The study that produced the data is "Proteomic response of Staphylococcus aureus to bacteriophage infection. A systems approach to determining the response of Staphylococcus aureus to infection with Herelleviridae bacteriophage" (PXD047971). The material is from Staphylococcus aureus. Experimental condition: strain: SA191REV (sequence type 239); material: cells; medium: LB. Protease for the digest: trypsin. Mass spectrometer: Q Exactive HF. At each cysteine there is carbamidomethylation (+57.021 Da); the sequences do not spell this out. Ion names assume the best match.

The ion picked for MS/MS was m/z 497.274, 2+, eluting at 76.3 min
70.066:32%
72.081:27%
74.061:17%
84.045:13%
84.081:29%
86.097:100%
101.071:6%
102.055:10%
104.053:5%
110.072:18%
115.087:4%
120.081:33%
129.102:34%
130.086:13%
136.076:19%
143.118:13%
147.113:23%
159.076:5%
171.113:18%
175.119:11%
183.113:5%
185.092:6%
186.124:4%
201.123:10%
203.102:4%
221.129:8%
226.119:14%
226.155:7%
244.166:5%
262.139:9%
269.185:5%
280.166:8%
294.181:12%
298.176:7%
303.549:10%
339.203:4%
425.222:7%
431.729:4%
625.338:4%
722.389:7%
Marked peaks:
y1	147.113
y2	294.181
y3	425.222
y5	625.338
y6	722.389
b2	171.113
y1-H2O	129.102
y1-NH3	130.086
y8-H2O 2+	431.729
a2	143.118
a3	244.166
GT internal	159.076
SL-H2O internal	183.113
PS internal	185.092
SL internal	201.123
PSL-H2O internal	280.166
PSL internal	298.176
immonium P	70.066
immonium T	74.061
immonium K-NH3	84.081
immonium L/I	86.097
immonium M	104.053
immonium F	120.081
First choice: LGTPSLMFK
Probability: 0.99
Also possible: none in contention
Modifications: none | Share of listed intensity explained: 70% | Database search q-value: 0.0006 | Precursor neutral mass: 992.533 Da | Termini: one end was not made by the enzyme | Residues whose order the peaks leave open: L1-G2, S5-L6